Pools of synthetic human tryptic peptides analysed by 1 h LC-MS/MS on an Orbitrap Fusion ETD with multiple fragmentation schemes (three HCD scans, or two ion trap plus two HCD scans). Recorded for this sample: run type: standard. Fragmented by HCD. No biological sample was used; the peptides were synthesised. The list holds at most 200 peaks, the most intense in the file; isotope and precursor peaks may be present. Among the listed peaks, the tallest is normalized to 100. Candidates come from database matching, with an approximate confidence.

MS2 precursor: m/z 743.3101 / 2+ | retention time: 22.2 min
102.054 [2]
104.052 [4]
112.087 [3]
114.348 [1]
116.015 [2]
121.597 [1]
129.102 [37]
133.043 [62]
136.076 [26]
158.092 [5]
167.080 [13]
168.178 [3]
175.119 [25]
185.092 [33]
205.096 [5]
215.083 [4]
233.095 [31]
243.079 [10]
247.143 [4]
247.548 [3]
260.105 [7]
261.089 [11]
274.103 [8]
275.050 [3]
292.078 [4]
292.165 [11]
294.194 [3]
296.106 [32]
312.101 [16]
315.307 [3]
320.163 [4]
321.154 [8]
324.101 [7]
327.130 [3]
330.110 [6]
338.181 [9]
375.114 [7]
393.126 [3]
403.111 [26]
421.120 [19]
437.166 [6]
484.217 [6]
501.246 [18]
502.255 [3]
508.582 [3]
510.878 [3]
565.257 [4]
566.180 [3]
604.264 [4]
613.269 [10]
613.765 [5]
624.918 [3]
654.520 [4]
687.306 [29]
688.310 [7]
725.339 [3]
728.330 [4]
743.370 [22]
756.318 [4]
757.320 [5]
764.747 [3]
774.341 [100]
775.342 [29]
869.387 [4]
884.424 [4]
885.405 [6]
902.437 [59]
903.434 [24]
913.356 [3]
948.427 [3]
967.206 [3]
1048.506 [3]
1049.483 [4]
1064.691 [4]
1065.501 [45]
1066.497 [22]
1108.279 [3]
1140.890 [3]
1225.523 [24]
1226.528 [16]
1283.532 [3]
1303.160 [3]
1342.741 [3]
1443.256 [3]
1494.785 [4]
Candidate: EMC(cam)YKSGEYYR, 0.99
PTMs: carbamidomethylation on C3; Formula: C64H92N16O21S2; Monoisotopic mass: 1484.6064 Da; Error: -0.5 ppm; Order not fixed by the main ion series: E1-M2, G7-E8
Labelled peaks:
a1	102.054
immonium M	104.052
immonium R-NH3	112.087
immonium C(cam)	133.043
immonium Y	136.076
y1-NH3	158.092
y1	175.119
a2	233.095
b2-H2O	243.079
b2	261.089
internal SGE	274.103
internal MC(cam)	292.078
internal YK	292.165
internal C(cam)Y-CO	296.106
y2-NH3	321.154
internal C(cam)Y	324.101
y2	338.181
a3	393.126
b3-H2O	403.111
b3	421.120
internal SGEY	437.166
y3-NH3	484.217
y3	501.246
b4-H2O	566.180
y9-H2O^2+	604.264
y9^2+	613.269
y5	687.306
y5 M+1	688.310
y6-NH3	757.320
y6	774.341
y6 M+1	775.342
y7-H2O	884.424
y7-NH3	885.405
y7	902.437
y7 M+1	903.434
y8	1065.501
y8 M+1	1066.497
y9	1225.523
y9 M+1	1226.528